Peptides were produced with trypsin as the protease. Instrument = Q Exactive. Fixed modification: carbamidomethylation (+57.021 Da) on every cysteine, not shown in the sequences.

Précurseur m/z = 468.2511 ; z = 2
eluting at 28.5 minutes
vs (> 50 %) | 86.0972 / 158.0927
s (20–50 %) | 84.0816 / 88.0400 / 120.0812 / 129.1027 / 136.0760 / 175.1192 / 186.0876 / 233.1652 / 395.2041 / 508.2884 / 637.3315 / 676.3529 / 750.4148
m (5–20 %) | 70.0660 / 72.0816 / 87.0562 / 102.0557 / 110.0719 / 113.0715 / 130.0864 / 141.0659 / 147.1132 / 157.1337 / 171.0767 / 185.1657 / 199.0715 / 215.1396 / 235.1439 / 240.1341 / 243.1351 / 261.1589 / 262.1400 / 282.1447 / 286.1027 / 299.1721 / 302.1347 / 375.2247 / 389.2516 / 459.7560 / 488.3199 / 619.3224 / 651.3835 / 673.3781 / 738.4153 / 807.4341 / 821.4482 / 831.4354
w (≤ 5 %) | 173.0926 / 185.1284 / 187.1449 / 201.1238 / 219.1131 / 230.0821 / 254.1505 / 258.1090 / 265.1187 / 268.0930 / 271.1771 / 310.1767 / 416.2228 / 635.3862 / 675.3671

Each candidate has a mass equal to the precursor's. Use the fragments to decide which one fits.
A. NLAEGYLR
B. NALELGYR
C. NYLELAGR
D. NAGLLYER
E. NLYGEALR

Select B (NALELGYR).

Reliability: 99%
Ion assignments: {"immonium L/I": 86.0972, "a_1": 87.0562, "immonium E": 102.0557, "immonium Y": 136.0760, "int(AL-CO)": 157.1337, "a_2": 158.0927, "y_1": 175.1192, "int(AL)": 185.1284, "b_2": 186.0876, "int(LE-CO)": 215.1396, "int(LE)": 243.1351, "a_3": 271.1771, "b_3-NH3": 282.1447, "b_3": 299.1721, "y_3": 395.2041, "y_4": 508.2884, "y_5-H2O": 619.3224, "y_5": 637.3315, "y_6": 750.4148, "y_7": 821.4482}